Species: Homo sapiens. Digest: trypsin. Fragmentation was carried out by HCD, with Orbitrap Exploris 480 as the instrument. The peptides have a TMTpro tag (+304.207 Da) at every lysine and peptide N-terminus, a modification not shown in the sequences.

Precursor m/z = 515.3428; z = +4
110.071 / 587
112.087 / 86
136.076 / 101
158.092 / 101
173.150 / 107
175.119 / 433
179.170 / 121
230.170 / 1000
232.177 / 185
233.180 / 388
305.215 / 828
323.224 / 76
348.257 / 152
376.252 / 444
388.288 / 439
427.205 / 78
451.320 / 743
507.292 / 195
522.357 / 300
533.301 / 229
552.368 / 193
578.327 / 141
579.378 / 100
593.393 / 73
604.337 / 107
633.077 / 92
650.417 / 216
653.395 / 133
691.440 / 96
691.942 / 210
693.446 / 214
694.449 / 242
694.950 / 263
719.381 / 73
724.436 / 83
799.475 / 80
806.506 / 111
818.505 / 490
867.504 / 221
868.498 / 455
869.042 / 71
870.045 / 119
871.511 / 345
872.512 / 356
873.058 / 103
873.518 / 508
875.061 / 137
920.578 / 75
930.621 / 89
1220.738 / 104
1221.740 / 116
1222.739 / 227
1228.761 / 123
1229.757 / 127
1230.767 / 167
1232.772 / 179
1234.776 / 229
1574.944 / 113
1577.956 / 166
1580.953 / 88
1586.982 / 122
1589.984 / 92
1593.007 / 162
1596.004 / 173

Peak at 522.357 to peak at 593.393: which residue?
Gap 71.036: alanine (A), residue mass 71.037.

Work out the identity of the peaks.
y1 (451.320), y2 (522.357), y3 (593.393), y4 (650.417), y6 (818.505), b1 (376.252), a1 (348.257), cleaved tag (305.215)

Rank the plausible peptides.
{"AKKPAGAAK": "firm"}